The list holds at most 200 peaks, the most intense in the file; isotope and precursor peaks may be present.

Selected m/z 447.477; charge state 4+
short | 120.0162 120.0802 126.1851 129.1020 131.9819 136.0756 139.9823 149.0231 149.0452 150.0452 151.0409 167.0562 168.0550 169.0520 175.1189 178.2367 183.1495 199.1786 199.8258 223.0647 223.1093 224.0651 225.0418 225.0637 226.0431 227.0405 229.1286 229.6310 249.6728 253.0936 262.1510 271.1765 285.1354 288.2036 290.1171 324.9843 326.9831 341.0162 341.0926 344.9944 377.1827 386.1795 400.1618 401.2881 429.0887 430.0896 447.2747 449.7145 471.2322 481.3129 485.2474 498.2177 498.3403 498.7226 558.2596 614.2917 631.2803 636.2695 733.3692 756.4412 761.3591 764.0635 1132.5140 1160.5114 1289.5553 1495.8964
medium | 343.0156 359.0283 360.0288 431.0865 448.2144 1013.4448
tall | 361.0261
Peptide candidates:
1) RNDVEFHDFEPIIR: 99%
PTMs: none | Intensity explained: 25% | Cleavages seen: 11 of 13 | Order taken from the database: R1-D3
Identified fragments: y1 +R (175.12), y2 +I (288.20), y3 +I (401.29), y4 +P (498.34), y4^2 (249.67), b3 +RND (386.18), b4 +V (485.25), b5 +E (614.29), b6 +F (761.36), b7^2 +H (449.71), b8 +D (1013.44), b9 +F (1160.51), b10 +E (1289.56), y2-17 (271.18), y4-17 (481.31), y6-18 (756.44), b8-18^2 (498.22), a9 (1132.51), int(FHD) (400.16), Imm-F (120.08), b8-18^2 13C (498.72)

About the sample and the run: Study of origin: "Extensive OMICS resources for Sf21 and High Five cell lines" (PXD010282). Species in the dataset: Spodoptera frugiperda and Trichoplusia ni. For digestion, trypsin was used. Multiply charged fragments may be listed at their singly charged m/z, since the data were charge-deconvoluted.